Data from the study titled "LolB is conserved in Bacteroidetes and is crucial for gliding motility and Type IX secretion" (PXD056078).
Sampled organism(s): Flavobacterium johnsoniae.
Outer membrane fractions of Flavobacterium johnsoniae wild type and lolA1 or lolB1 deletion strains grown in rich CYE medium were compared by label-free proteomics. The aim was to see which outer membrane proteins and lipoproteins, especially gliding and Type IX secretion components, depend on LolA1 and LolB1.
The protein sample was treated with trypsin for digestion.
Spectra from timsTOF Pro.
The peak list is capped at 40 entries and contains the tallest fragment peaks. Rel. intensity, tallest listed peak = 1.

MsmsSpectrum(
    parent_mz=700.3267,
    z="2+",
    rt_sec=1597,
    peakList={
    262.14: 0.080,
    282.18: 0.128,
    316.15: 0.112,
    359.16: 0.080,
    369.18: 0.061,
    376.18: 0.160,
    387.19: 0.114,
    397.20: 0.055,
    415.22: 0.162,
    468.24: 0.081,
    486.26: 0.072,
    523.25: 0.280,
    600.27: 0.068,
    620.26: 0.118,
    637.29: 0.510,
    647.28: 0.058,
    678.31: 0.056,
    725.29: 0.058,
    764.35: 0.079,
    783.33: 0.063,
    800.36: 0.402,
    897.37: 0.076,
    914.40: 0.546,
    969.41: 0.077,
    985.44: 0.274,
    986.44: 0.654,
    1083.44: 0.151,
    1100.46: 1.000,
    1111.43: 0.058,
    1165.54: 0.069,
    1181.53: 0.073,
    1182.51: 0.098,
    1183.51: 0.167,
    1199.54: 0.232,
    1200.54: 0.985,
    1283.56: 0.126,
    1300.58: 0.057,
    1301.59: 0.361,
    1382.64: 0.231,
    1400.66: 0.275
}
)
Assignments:
262.14  y2
376.18  y3
523.25  y4
637.29  y5
800.36  y6
914.40  y7
985.44  y8
1100.46  y9
1199.54  y10
600.27  y10++
1300.58  y11
415.22  b4
486.26  b5
359.16  y3-NH3
783.33  y6-NH3
897.37  y7-NH3
1083.44  y9-NH3
1181.53  y10-H2O
1182.51  y10-NH3
1283.56  y11-NH3
282.18  b3-H2O
468.24  b5-H2O
316.15  int TVD
387.19  int TVDA
Hits: {"VTVDANYNFNDK": 0.99}
Molecular formula: C61H90N16O22
Calculated mass: 1398.6416 Da
Precursor mass error: -1.9 ppm
Bonds covered: 10 of 11
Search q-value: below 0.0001